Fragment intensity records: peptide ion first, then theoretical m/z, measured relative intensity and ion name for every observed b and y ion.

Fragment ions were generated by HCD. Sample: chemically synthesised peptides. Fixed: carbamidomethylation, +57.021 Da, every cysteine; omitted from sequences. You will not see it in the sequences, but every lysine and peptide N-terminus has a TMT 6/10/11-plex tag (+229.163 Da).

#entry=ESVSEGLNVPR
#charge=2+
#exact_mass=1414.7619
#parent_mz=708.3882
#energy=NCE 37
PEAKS
175.119|250 y(1)
272.172|629 y(2)
359.213|559 b(1)
371.240|150 y(3)
446.245|480 b(2)
485.283|100 y(4)
545.313|420 b(3)
598.367|50 y(5)
632.345|320 b(4)
655.389|689 y(6)
761.388|400 b(5)
784.431|110 y(7)
818.409|999 b(6)
871.463|360 y(8)
931.493|500 b(7)
970.532|170 y(9)
1045.536|849 b(8)
1057.564|579 y(10)
1144.605|180 b(9)
1241.657|150 b(10)

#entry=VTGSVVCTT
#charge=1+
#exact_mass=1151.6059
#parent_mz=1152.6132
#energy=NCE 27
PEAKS
329.239|200 b(1)
381.144|40 y(3)
430.286|150 b(2)
480.212|10 y(4)
487.308|80 b(3)
574.340|290 b(4)
673.408|789 b(5)
772.477|999 b(6)
824.382|90 y(8)
932.507|519 b(7)
1033.555|450 b(8)

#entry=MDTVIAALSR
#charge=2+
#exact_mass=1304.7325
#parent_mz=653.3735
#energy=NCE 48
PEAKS
175.119|749 y(1)
262.151|170 y(2)
361.211|180 b(1)
365.235|60 y(7)^2+
375.235|60 y(3)
446.272|110 y(4)
476.238|639 b(2)
517.309|100 y(5)
577.285|719 b(3)
630.393|90 y(6)
676.354|999 b(4)
729.462|50 y(7)
789.438|410 b(5)
830.509|280 y(8)
860.475|250 b(6)
931.512|60 b(7)
945.536|60 y(9)

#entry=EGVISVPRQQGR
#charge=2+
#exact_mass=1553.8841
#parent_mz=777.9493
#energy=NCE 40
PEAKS
175.119|519 y(1)
232.140|100 y(2)
359.213|639 b(1)
360.199|100 y(3)
416.234|729 b(2)
488.258|160 y(4)
515.303|999 b(3)
520.802|50 y(9)^2+
534.324|150 b(8)^2+
598.353|30 b(9)^2+
598.847|400 y(11)^2+
628.387|529 b(4)
662.383|70 b(10)^2+
690.893|180 b(11)^2+
715.419|979 b(5)
741.411|200 y(6)
814.487|569 b(6)
840.480|40 y(7)
927.512|130 y(8)
1040.596|470 y(9)
1196.686|150 y(11)